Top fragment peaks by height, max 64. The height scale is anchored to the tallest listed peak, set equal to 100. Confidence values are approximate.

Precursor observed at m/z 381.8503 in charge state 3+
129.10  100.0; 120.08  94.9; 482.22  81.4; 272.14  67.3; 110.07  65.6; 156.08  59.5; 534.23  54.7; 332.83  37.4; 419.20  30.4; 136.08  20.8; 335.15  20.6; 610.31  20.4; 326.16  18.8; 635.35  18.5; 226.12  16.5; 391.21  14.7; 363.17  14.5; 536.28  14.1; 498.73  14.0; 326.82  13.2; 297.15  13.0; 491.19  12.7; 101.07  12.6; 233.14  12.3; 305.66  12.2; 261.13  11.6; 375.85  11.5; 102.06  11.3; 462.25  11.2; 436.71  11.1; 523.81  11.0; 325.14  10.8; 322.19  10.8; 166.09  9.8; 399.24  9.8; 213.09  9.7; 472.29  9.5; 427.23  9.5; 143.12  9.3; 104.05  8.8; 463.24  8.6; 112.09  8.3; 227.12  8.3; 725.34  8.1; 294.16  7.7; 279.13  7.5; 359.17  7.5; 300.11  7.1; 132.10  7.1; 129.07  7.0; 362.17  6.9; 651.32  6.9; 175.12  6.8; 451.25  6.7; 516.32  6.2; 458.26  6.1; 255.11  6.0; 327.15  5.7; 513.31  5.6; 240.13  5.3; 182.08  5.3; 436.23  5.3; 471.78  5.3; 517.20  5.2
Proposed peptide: RDFDKC[Carbamidomethyl]RF
Confidence: secure
Modifications: carbamidomethylation on C6; Elemental formula: C49H74N16O14S; Theoretical neutral mass: 1142.5291 Da; Error: -0.0 ppm; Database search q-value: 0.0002; Protein match: N-acetyl-D-glucosamine kinase (NAGK, Q9UJ70); Location: 206-213; Stretches of unproven order: R1-D2
Peak identities: 166.09 is y1, 322.19 is y2, 482.22 is y3, 610.31 is y4, 305.66 is y4++, 725.34 is y5, 363.17 is y5++, 436.71 is y6++, 272.14 is b2, 419.20 is b3, 534.23 is b4, 297.15 is y4-NH3++, 255.11 is b2-NH3, 517.20 is b4-NH3, 391.21 is a3, 375.85 is precursor-H2O+++, 112.09 is imm. R-NH3, 120.08 is imm. F

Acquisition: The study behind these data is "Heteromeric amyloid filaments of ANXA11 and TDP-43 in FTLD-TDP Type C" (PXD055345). Organism: Homo sapiens. The protease here was chymotrypsin. Measured on Q Exactive Plus (HCD).